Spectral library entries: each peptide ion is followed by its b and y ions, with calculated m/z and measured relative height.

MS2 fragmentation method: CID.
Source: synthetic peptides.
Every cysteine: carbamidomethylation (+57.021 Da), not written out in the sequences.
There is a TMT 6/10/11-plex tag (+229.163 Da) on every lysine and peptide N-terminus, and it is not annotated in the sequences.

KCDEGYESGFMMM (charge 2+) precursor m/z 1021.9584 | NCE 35
587.4281  40 = b(1)
606.3102  40 = b(6)++
616.2292  30 = y(5)
670.8315  200 = b(7)++
703.2612  20 = y(6)
714.3475  70 = b(8)++
742.8582  320 = b(9)++
816.3925  670 = b(10)++
832.3038  10 = y(7)
862.4857  230 = b(3)
881.9127  1000 = b(11)++
947.4329  320 = b(12)++
991.5283  80 = b(4)
995.3671  20 = y(8)
1048.5498  20 = b(5)
1181.4312  20 = y(10)
1211.6130  60 = b(6)
1340.6556  90 = b(7)
1427.6877  30 = b(8)
1484.7091  20 = b(9)
1631.7776  30 = b(10)
1762.8181  10 = b(11)

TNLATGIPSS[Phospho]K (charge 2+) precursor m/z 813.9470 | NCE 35
331.2179  10 = b(1)
376.2757  210 = y(1)
445.2608  90 = b(2)
543.2741  20 = y(2)
558.3448  140 = b(3)
591.8203  10 = y(9)++
629.3820  580 = b(4)
630.3062  120 = y(3)
648.8417  10 = y(10)++
727.3589  530 = y(4)
730.4297  150 = b(5)
787.4511  140 = b(6)
840.4429  20 = y(5)
897.4644  70 = y(6)
900.5352  1000 = b(7)
997.5880  20 = b(8)
998.5121  60 = y(7)
1069.5492  40 = y(8)
1084.6200  40 = b(9)
1182.6333  20 = y(9)
1251.6184  60 = b(10)
1296.6761  10 = y(10)

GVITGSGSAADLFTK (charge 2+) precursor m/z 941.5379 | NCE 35
287.1917  100 = b(1)
376.2757  170 = y(1)
386.2601  350 = b(2)
477.3234  240 = y(2)
499.3441  320 = b(3)
600.3918  220 = b(4)
613.3349  20 = y(10)++
624.3918  240 = y(3)
657.4133  130 = b(5)
737.4759  1000 = y(4)
744.4453  170 = b(6)
801.4668  110 = b(7)
852.5028  190 = y(5)
888.4988  160 = b(8)
923.5400  170 = y(6)
959.5359  140 = b(9)
994.5771  140 = y(7)
1030.5730  160 = b(10)
1081.6091  110 = y(8)
1138.6306  230 = y(9)
1145.6000  1000 = b(11)
1225.6626  140 = y(10)
1258.6841  180 = b(12)
1282.6841  370 = y(11)
1383.7317  430 = y(12)
1405.7524  160 = b(13)
1496.8158  230 = y(13)
1506.8002  70 = b(14)
1595.8842  30 = y(14)

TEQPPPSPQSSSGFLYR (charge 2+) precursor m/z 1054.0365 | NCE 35
331.2179  50 = b(1)
451.2664  10 = y(3)
460.2605  280 = b(2)
571.2855  30 = y(10)++
588.3190  610 = b(3)
655.3562  20 = y(5)
663.3279  20 = y(12)++
685.3718  100 = b(4)
711.8542  110 = y(13)++
742.3882  30 = y(6)
760.3806  90 = y(14)++
782.4246  20 = b(5)
829.4203  50 = y(7)
916.4523  50 = y(8)
966.5094  100 = b(7)
1044.5109  40 = y(9)
1141.5636  190 = y(10)
1191.6207  20 = b(9)
1228.5957  40 = y(11)
1278.6527  10 = b(10)
1325.6484  120 = y(12)
1365.6848  10 = b(11)
1422.7012  300 = y(13)
1519.7540  1000 = y(14)
1647.8125  70 = y(15)
1656.8066  10 = b(14)
1769.8907  10 = b(15)
1776.8551  40 = y(16)
1932.9541  30 = b(16)

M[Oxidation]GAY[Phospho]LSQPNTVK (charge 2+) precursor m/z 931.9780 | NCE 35
376.2757  390 = y(1)
377.2056  100 = b(1)
434.2271  30 = b(2)
475.3441  100 = y(2)
505.2642  50 = b(3)
558.3347  20 = y(8)++
576.3918  70 = y(3)
690.4348  30 = y(4)
748.2938  70 = b(4)
787.4875  1000 = y(5)
861.3779  170 = b(5)
915.5461  120 = y(6)
948.4099  20 = b(6)
1002.5781  190 = y(7)
1076.4685  420 = b(7)
1115.6622  90 = y(8)
1287.5642  50 = b(9)
1358.6919  70 = y(9)
1388.6119  50 = b(10)
1429.7290  50 = y(10)
1486.7504  140 = y(11)
1487.6803  130 = b(11)

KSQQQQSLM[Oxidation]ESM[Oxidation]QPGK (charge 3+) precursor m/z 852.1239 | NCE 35
376.2757  80 = y(1)
433.2972  80 = y(2)
529.8216  40 = b(5)++
530.3500  1000 = y(3)
593.8508  200 = b(6)++
637.3669  200 = b(7)++
641.3226  120 = y(9)++
658.4086  120 = y(4)
684.8387  160 = y(10)++
693.9089  240 = b(8)++
767.4266  280 = b(9)++
802.5187  120 = b(3)
805.4440  80 = y(5)
875.4639  120 = b(11)++
892.4760  160 = y(6)
930.5773  40 = b(4)
940.9558  40 = y(14)++
948.9816  200 = b(12)++
1013.0109  440 = b(13)++
1021.5186  80 = y(7)
1058.6359  80 = b(5)
1090.0480  40 = b(15)++
1168.5540  120 = y(8)
1186.6945  80 = b(6)
1273.7264  40 = b(7)
1368.6700  40 = y(10)
1386.8105  40 = b(8)

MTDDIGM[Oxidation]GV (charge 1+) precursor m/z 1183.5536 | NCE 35
361.2107  30 = b(1)
462.2584  40 = b(2)
577.2853  480 = b(3)
692.3123  1000 = b(4)
805.3963  510 = b(5)
823.3502  20 = y(8)
862.4178  220 = b(6)
1009.4532  260 = b(7)
1066.4746  160 = b(8)

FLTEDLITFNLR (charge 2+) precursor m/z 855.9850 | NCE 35
377.2386  764 = b(1)
402.2459  28 = y(3)
490.3227  875 = b(2)
549.3143  56 = y(4)
560.8035  42 = y(9)++
591.3704  97 = b(3)
611.3273  56 = y(10)++
650.3621  139 = y(5)
667.8694  69 = y(11)++
720.4130  583 = b(4)
763.4461  97 = y(6)
835.4399  1000 = b(5)
876.5302  931 = y(7)
948.5240  292 = b(6)
991.5571  222 = y(8)
1061.6080  236 = b(7)
1120.5997  139 = y(9)
1162.6558  97 = b(8)
1221.6473  292 = y(10)
1309.7241  28 = b(9)
1334.7314  292 = y(11)
1423.7671  56 = b(10)
1536.8511  83 = b(11)

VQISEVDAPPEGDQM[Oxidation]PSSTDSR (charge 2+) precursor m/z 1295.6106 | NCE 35
457.2972  41 = b(2)
570.3813  41 = b(3)
657.4133  20 = b(4)
749.3424  82 = y(7)
786.4559  102 = b(5)
885.5243  102 = b(6)
1000.5513  1000 = b(7)
1024.4364  143 = y(9)
1071.5884  531 = b(8)
1168.6411  41 = b(9)
1196.4849  82 = y(11)
1265.6938  82 = b(10)
1394.7365  82 = b(11)
1422.5802  82 = y(13)
1519.6329  286 = y(14)
1566.7849  245 = b(13)
1590.6700  531 = y(15)
1694.8435  20 = b(14)
1705.6970  61 = y(16)
1804.7654  41 = y(17)
1841.8789  61 = b(15)

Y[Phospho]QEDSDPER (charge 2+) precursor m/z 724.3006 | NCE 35
401.2143  760 = y(3)
473.1999  30 = b(1)
516.2413  20 = y(4)
601.2584  40 = b(2)
603.2733  180 = y(5)
718.3002  10 = y(6)
730.3010  20 = b(3)
845.3280  320 = b(4)
847.3428  20 = y(7)
932.3600  30 = b(5)
975.4014  20 = y(8)
1047.3870  1000 = b(6)
1273.4823  60 = b(8)

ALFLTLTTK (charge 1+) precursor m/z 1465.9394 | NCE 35
414.2914  70 = b(2)
477.3234  140 = y(2)
561.3598  490 = b(3)
578.3711  330 = y(3)
674.4438  600 = b(4)
691.4551  350 = y(4)
775.4915  1000 = b(5)
792.5028  390 = y(5)
888.5756  810 = b(6)
905.5869  360 = y(6)
989.6233  730 = b(7)
1052.6553  340 = y(7)
1090.6710  140 = b(8)
1165.7394  480 = y(8)